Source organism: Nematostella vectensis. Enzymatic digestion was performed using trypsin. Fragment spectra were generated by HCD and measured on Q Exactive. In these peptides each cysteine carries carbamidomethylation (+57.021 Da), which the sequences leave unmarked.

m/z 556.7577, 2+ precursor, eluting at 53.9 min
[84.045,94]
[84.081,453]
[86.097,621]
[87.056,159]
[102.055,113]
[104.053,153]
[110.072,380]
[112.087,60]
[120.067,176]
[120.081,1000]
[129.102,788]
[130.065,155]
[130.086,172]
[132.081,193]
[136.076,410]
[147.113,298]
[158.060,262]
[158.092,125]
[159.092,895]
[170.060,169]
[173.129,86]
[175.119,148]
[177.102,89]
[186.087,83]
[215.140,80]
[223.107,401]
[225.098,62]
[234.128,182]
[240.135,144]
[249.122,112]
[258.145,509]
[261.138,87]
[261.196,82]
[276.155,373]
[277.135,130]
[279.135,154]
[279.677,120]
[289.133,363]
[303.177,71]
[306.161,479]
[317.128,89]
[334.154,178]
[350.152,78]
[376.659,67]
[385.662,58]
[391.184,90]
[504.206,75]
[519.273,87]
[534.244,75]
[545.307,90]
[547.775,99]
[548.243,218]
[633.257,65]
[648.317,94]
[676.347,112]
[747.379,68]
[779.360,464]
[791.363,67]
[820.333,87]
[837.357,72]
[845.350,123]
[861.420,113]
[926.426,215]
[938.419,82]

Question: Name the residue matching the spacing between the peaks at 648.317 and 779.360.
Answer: The difference is 131.043, which corresponds to methionine (M), residue mass 131.040.

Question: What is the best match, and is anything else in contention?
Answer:
1. WFMEKDEK (prob. 99%)

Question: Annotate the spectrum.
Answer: 84.045 is immonium E-H2O, 84.081 is immonium K-NH3, 102.055 is immonium E, 104.053 is immonium M, 120.081 is immonium F, 129.102 is y(1)-H2O, 130.086 is y(1)-NH3, 147.113 is y(1), 159.092 is immonium W, 258.145 is y(2)-H2O, 276.155 is y(2), 306.161 is a(2), 334.154 is b(2), 391.184 is y(3), 519.273 is y(4), 548.243 is prec-NH3^2, 648.317 is y(5), 779.360 is y(6), 820.333 is b(6)-NH3, 837.357 is b(6), 926.426 is y(7)